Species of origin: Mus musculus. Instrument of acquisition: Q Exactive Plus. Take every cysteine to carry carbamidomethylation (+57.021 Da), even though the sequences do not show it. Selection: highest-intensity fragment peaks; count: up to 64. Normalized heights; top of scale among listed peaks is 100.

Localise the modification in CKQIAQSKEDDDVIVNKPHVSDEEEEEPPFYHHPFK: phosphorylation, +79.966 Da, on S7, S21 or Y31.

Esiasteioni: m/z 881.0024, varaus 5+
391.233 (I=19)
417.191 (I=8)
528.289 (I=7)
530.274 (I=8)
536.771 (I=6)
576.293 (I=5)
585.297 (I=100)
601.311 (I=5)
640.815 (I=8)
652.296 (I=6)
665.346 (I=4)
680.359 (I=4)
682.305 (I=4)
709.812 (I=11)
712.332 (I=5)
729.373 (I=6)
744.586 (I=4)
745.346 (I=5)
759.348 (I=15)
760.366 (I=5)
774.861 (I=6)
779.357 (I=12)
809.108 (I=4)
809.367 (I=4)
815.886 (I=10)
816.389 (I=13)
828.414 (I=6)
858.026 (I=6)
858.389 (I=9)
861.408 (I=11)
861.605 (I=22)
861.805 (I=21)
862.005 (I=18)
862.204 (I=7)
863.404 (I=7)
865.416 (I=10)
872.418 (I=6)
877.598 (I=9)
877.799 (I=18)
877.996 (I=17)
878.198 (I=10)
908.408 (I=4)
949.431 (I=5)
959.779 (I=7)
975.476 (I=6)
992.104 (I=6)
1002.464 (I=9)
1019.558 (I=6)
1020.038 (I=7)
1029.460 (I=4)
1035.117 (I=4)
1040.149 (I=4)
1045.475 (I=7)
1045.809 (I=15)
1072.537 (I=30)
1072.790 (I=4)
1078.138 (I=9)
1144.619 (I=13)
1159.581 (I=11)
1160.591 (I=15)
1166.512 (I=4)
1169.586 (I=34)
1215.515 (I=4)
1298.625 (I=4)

When tested against y9++ at 585.297, y8 at 1072.537 and y9 at 1169.586, the placement at S21 holds and the placement at Y31 does not. Localization to S21 is in line with b12++ at 709.812, b13++ at 759.348 and b7 at 816.389; localization to S7 is not. The modification is placed on S21, which gives CKQIAQSKEDDDVIVNKPHVS[Phospho]DEEEEEPPFYHHPFK.

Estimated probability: 99%
Marked peaks: 585.297: y9++ | 1169.586: y9 | 1072.537: y8 | 861.605: precursor-H3PO4^5 iso1 | 861.805: precursor-H3PO4^5 iso2 | 391.233: y3 | 862.005: precursor-H3PO4^5 iso3 | 877.799: precursor-NH3^5 iso1 | 877.996: precursor-NH3^5 iso2 | 759.348: b13++ | 816.389: b7 | 779.357: int(PPFYHH) | 709.812: b12++ | 861.408: precursor-H3PO4^5 | 865.416: b15++ | 878.198: precursor-NH3^5 iso3 | 815.886: b14++ | 877.598: precursor-NH3^5 | 1078.138: b27+++ | 640.815: y10-H2O++ | 530.274: b4 | 417.191: b3 | 528.289: y4 | 536.771: y8++ | 975.476: y7 | 729.373: b6 | 828.414: y6 | 992.104: b25+++ | 652.296: b11++ | 601.311: b5 | 712.332: b6-NH3 | 665.346: y5 | 1035.117: b26+++ | 682.305: int(PFYHH) | 1166.512: y19-H3PO4++ | 1298.625: y10 | 1215.515: y19++